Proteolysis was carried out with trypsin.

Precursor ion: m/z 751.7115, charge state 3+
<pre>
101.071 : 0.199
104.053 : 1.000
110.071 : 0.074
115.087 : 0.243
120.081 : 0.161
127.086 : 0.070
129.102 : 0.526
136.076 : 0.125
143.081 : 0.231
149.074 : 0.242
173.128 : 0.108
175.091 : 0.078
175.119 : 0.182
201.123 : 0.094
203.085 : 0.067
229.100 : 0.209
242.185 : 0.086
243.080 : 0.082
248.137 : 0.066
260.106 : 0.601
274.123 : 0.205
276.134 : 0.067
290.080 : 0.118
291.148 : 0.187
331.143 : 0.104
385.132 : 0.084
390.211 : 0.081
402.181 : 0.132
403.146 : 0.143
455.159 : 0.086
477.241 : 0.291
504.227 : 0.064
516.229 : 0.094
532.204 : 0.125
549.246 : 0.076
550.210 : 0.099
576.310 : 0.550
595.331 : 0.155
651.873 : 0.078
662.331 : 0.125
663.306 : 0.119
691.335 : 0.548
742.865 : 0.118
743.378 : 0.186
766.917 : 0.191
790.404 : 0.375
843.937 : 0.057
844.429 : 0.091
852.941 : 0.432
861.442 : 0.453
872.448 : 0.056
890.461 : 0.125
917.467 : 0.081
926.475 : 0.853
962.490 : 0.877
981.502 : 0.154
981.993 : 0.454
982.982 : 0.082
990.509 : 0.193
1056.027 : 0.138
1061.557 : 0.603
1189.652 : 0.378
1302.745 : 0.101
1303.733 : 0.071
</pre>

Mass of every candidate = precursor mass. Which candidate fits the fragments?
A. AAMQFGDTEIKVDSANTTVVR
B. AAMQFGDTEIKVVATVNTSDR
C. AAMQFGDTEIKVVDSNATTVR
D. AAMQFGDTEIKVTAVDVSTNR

Best fit: D
b and y ion matches: 16 for A, 17 for B, 16 for C and 23 for D.

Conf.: 99%
Annotated peaks: 175.12 is y(1), 390.21 is y(3), 477.24 is y(4), 576.31 is y(5), 691.34 is y(6), 790.40 is y(7), 861.44 is y(8), 962.49 is y(9), 1061.56 is y(10), 1189.65 is y(11), 595.33 is y(11)²⁺, 1302.75 is y(12), 651.87 is y(12)²⁺, 766.92 is y(14)²⁺, 852.94 is y(16)²⁺, 926.48 is y(17)²⁺, 990.51 is y(18)²⁺, 1056.03 is y(19)²⁺, 143.08 is b(2), 274.12 is b(3), 402.18 is b(4), 549.25 is b(5), 982.98 is b(19)²⁺, 843.94 is y(16)-H2O²⁺, 917.47 is y(17)-H2O²⁺, 981.50 is y(18)-H2O²⁺, 981.99 is y(18)-NH3²⁺, 115.09 is a(2), 173.13 is int VT-CO, 175.09 is int AM-CO, 201.12 is int VT, 203.09 is int AM, 242.19 is int IK, 248.14 is int QF-CO, 260.11 is int MQ, 276.13 is int QF, 331.14 is int AMQ, 403.15 is int GDTE, 101.07 is immonium Q, 104.05 is immonium M, 120.08 is immonium F